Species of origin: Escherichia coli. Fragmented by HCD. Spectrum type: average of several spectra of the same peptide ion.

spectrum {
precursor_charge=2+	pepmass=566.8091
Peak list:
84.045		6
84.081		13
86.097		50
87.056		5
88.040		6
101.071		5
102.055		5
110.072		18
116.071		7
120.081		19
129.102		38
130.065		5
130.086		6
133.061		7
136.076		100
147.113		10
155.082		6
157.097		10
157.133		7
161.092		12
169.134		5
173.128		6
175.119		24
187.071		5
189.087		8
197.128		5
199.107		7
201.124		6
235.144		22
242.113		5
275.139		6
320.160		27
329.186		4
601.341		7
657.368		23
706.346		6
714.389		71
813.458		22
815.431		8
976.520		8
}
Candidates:
  GVYVGPNASLR (confidence 99%)
PTMs: none | Calculated mass: 1131.6037 Da | Bond coverage: 5 of 10 | Protein's organism: Escherichia coli | Residues the ladder does not order: G1-V2, P6-L10
Ion assignments:
175.119: y1
657.368: y6
329.186: y6 2+
714.389: y7
813.458: y8
976.520: y9
157.097: b2
320.160: b3
129.102: a2
155.082: int GP
173.128: int SL-CO
201.124: int SL
86.097: Imm-L/I
87.056: Imm-N
136.076: Imm-Y